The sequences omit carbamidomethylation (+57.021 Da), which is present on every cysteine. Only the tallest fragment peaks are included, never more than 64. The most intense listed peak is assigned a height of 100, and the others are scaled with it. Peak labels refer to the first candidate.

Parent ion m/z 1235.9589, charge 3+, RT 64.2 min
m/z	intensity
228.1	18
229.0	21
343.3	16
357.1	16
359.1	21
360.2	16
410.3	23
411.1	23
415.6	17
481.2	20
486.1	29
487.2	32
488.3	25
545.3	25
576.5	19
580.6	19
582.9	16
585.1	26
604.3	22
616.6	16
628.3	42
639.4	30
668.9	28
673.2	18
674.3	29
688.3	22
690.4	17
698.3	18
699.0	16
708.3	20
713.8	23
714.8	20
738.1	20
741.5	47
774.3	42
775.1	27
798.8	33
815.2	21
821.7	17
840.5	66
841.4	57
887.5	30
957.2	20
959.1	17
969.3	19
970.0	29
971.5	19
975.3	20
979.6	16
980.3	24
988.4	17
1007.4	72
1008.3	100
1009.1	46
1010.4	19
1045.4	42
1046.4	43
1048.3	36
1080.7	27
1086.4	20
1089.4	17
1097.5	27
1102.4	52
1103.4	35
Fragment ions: y3 (359.1), b5-18 (481.2), y5 (545.3), b6 (628.3), y7 (673.2), b7 (741.5), y8 (774.3), y8 iso1 (775.1), b8 (840.5), y9 (887.5), b9 (969.3), b18^2 (980.3), y10 (988.4), y11 (1045.4), b10 (1097.5), y12 (1102.4), y12 iso1 (1103.4)
First choice: (-17.03)-QTTGKEIVEQFGDDQLDAFVAGIGTGGTITGAGEVLK [very strong]
Intensity explained: 31%
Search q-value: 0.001
From protein: Cysteine synthase (cysK, P37887)
Species: Bacillus subtilis
Precursor neutral mass: 3704.855 Da
Order taken from the database: Q1-E6, F11-A18, F19-T25, G31-A32, G33-E34, V35-K37

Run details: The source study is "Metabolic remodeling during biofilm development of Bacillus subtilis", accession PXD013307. The material is from Bacillus subtilis subsp. subtilis NCIB 3610 = ATCC 6051 = DSM 10. Conditions of this sample: strain: NCIB 3610; material: pellicle biofilm cells; time: 32 h. Digested with trypsin. Fragmentation = HCD. Expect fragment mass errors of up to 0.5 m/z.